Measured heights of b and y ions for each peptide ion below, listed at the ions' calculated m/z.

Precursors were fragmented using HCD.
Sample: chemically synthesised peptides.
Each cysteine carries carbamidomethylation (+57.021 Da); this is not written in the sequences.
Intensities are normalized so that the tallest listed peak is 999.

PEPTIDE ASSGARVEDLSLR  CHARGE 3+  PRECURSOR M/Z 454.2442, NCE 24
159.076,90 b(2)
288.203,10 y(2)
375.235,70 y(3)
488.319,60 y(4)
494.283,20 y(8)++
529.801,40 y(9)++
558.312,250 y(10)++
601.828,999 y(11)++
603.346,40 y(5)
645.344,330 y(12)++

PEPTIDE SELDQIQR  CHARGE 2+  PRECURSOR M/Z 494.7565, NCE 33
175.119,160 y(1)
217.082,649 b(2)
272.664,10 y(4)++
303.178,180 y(2)
330.166,30 b(3)
386.719,20 y(6)++
416.262,200 y(3)
445.193,20 b(4)
544.320,500 y(4)
573.251,10 b(5)
659.347,929 y(5)
772.431,999 y(6)
901.474,20 y(7)

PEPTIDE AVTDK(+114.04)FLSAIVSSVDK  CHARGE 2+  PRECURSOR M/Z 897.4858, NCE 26
147.113,50 y(1)
171.113,60 b(2)
262.140,120 y(2)
272.160,30 b(3)
361.208,60 y(3)
387.187,50 b(4)
448.240,130 y(4)
535.272,350 y(5)
629.325,200 b(5)
634.341,280 y(6)
704.396,240 y(12)++
747.425,200 y(7)
761.909,250 y(13)++
776.394,210 b(6)
812.433,999 y(14)++
818.462,260 y(8)
861.967,40 y(15)++
889.478,380 b(7)
905.494,699 y(9)
976.510,110 b(8)
1018.578,470 y(10)
1047.547,110 b(9)
1160.631,180 b(10)
1165.646,529 y(11)
1259.699,170 b(11)
1346.731,40 b(12)
1407.784,80 y(12)
1433.763,20 b(13)
1522.811,50 y(13)
1532.832,20 b(14)
1623.859,50 y(14)
1647.859,40 b(15)

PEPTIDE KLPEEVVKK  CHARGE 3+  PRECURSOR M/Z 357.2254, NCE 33
147.113,739 y(1)
187.642,43 y(3)++
237.176,87 y(4)++
242.186,217 b(2)
275.208,999 y(2)
339.239,130 b(3)
374.276,608 y(3)
414.745,565 y(7)++
462.282,130 b(8)++
468.282,174 b(4)
473.345,304 y(4)
597.324,43 b(5)
602.387,304 y(5)
731.430,348 y(6)
828.483,87 y(7)

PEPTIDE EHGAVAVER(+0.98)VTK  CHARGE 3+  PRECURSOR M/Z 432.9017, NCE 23
147.113,100 y(1)
248.160,150 y(2)
267.109,70 b(2)
283.140,50 b(6)++
317.182,40 y(5)++
324.130,20 b(3)
332.674,20 b(7)++
347.229,150 y(3)
366.716,110 y(6)++
395.167,120 b(4)
402.235,20 y(7)++
487.287,90 y(9)++
494.236,340 b(5)
504.314,150 y(4)
565.273,999 b(6)
633.357,589 y(5)
664.341,170 b(7)
732.425,180 y(6)
793.384,40 b(8)
803.462,50 y(7)

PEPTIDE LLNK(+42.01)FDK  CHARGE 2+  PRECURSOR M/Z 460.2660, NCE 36
147.113,250 y(1)
227.175,170 b(2)
262.140,350 y(2)
341.218,10 b(3)
409.208,749 y(3)
579.314,430 y(4)
693.357,999 y(5)
806.441,549 y(6)